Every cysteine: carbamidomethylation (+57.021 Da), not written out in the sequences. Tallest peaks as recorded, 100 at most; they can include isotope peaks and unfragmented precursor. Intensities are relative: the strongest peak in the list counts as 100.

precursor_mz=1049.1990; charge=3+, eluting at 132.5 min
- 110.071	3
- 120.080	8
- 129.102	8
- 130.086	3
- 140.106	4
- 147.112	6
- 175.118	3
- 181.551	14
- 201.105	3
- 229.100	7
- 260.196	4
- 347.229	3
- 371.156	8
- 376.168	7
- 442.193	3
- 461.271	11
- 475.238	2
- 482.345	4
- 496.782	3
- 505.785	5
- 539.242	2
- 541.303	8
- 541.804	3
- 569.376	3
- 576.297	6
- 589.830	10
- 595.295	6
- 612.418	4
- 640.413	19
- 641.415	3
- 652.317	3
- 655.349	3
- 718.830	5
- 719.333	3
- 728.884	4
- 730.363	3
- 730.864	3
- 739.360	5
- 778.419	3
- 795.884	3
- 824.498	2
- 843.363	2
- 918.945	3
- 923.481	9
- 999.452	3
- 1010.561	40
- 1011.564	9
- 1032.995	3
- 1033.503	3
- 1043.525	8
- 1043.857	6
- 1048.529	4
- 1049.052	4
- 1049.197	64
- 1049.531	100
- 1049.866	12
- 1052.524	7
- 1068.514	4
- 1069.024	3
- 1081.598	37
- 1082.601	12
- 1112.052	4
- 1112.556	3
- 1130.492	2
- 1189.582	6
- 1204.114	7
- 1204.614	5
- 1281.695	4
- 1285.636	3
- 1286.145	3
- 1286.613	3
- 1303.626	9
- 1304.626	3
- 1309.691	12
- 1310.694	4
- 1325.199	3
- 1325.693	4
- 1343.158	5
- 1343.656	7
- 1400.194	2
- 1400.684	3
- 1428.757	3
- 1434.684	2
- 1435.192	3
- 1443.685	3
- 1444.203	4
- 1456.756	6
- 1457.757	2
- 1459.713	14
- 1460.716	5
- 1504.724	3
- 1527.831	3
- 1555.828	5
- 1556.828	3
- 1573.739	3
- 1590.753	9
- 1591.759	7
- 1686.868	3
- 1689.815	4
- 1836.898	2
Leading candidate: RVIISAPSADAPMFVMGVNHEK(+56.03)YDNSLK
Confidence: probable, 90%
Modified residues: propionylation on K22
Chemical formula: C139H221N37O42S2
Theoretical neutral mass: 3144.5736 Da
Mass error: +0.5 ppm
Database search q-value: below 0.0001
Protein match: Glyceraldehyde-3-phosphate dehydrogenase (GAPDH, P04406)
Taxon: Homo sapiens
Neutral mass: 3144.575 Da
Stretches of unproven order: R1-I4, P7-S8, A9-D10, G17-V18
Interpreted peaks: 110.071 -> immonium H; 120.080 -> b2-NH3 2+; 129.102 -> y1-H2O; 130.086 -> y1-NH3; 147.112 -> y1; 201.105 -> int PM-CO; 229.100 -> int PM; 260.196 -> y2; 347.229 -> y3; 371.156 -> int PSAD; 376.168 -> int PMF; 442.193 -> int PSADA; 461.271 -> y4; 475.238 -> int PMFV; 482.345 -> b4; 496.782 -> b10-H2O 2+; 505.785 -> b10 2+; 539.242 -> int PSADAP; 541.303 -> b11 2+; 541.804 -> b11 2+ M+1; 569.376 -> b5; 576.297 -> y5; 589.830 -> b12 2+; 595.295 -> y9 2+; 612.418 -> a6; 640.413 -> b6; 641.415 -> b6 M+1; 652.317 -> y10 2+; 655.349 -> b13 2+; 728.884 -> b14 2+; 730.363 -> y12 2+; 730.864 -> y12 2+ M+1; 739.360 -> y6; 778.419 -> b15 2+; 795.884 -> y13 2+; 824.498 -> b8; 918.945 -> y15 2+; 923.481 -> y7; 1010.561 -> b10; 1011.564 -> b10 M+1; 1032.995 -> y17 2+; 1033.503 -> y17 2+ M+1; 1043.525 -> p-NH3 3+; 1043.857 -> p-NH3 3+ M+1; 1049.197 -> p 3+; 1049.531 -> p 3+ M+1; 1049.866 -> p 3+ M+2; 1052.524 -> y8; 1068.514 -> y18 2+; 1069.024 -> y18 2+ M+1; 1081.598 -> b11; 1082.601 -> b11 M+1; 1112.052 -> b21 2+; 1112.556 -> b21 2+ M+1; 1189.582 -> y9; 1204.114 -> b22 2+; 1204.614 -> b22 2+ M+1; 1281.695 -> a13; 1285.636 -> b23 2+; 1286.145 -> b23 2+ M+1; 1303.626 -> y10; 1304.626 -> y10 M+1; 1309.691 -> b13; 1310.694 -> b13 M+1; 1343.158 -> b24 2+; 1343.656 -> b24 2+ M+1; 1428.757 -> a14; 1434.684 -> b26-H2O 2+; 1435.192 -> b26-H2O 2+ M+1; 1443.685 -> b26 2+; 1456.756 -> b14; 1457.757 -> b14 M+1; 1459.713 -> y12; 1460.716 -> y12 M+1; 1527.831 -> a15; 1555.828 -> b15; 1556.828 -> b15 M+1; 1573.739 -> y13-NH3; 1590.753 -> y13; 1591.759 -> y13 M+1; 1686.868 -> b16; 1689.815 -> y14; 1836.898 -> y15

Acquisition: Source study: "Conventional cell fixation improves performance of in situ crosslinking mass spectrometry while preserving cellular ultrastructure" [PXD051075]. Organisms in this study: Escherichia coli and Homo sapiens. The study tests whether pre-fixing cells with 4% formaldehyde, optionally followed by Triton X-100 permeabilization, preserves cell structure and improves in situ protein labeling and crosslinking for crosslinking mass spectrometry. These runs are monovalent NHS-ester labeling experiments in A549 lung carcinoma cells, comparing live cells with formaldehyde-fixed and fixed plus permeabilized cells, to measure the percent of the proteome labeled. Proteolytic enzyme: trypsin. The instrument in this experiment was Orbitrap Eclipse; ions were fragmented by HCD.